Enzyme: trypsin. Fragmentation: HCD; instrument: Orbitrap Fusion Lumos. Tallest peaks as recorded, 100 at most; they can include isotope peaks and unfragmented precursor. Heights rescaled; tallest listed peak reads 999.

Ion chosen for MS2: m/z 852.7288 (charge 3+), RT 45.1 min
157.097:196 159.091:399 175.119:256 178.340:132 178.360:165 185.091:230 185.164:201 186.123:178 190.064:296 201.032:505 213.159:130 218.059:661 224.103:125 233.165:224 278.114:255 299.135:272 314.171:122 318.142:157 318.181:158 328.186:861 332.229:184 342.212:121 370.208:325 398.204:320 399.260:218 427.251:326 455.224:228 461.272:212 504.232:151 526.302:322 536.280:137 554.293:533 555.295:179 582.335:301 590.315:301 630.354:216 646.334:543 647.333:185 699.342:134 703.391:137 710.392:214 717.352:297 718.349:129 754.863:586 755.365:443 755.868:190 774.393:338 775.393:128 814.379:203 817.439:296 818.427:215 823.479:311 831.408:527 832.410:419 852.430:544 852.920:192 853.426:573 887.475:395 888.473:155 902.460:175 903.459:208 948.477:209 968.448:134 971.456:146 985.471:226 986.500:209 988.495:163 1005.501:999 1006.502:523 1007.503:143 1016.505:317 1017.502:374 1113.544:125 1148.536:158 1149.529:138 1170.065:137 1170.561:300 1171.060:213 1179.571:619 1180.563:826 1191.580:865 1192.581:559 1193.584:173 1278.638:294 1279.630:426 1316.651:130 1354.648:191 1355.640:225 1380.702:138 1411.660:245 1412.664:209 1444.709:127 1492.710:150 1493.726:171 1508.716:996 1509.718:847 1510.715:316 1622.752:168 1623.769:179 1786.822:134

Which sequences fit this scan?
GC[Carbamidomethyl]PSGGVGVYNPGYWGMNIEEGKK
ID confidence: very strong

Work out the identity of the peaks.
1005.501: y(9)
1508.716: y(13)
1191.580: y(10)
1509.718: y(13)+i
218.059: b(2)
754.863: y(13)^2
1192.581: y(10)+i
1006.502: y(9)+i
755.365: y(13)^2+i
159.091: Imm-W
398.204: int PSGGV
1510.715: y(13)+2i
590.315: y(5)
1170.561: y(22)^2+i
190.064: a(2)
817.439: y(7)
299.135: int PSGG
1411.660: y(12)
455.224: int PSGGVG
1171.060: y(22)^2+2i
461.272: y(4)
948.477: y(8)
1412.664: y(12)+i
1354.648: y(11)
755.868: y(13)^2+2i
332.229: y(3)
1623.769: y(14)+i
1193.584: y(10)+2i
1622.752: y(14)
318.142: int PGY
971.456: y(17)^2
1007.503: y(9)+2i
703.391: y(6)
1170.065: y(22)^2

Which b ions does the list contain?
b2.

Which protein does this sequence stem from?
Alpha-L-arabinofuranosidase 1 (ASD1, Q9SG80), residues 135 to 158; number of other genes with the same peptide: 2.

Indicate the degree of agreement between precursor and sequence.
The m/z calculates to 852.7264, so the error is +2.8 ppm.

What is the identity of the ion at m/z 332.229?
m/z 332.229 is assigned as y(3), that is, the last 3 residues (GKK), charge 1+.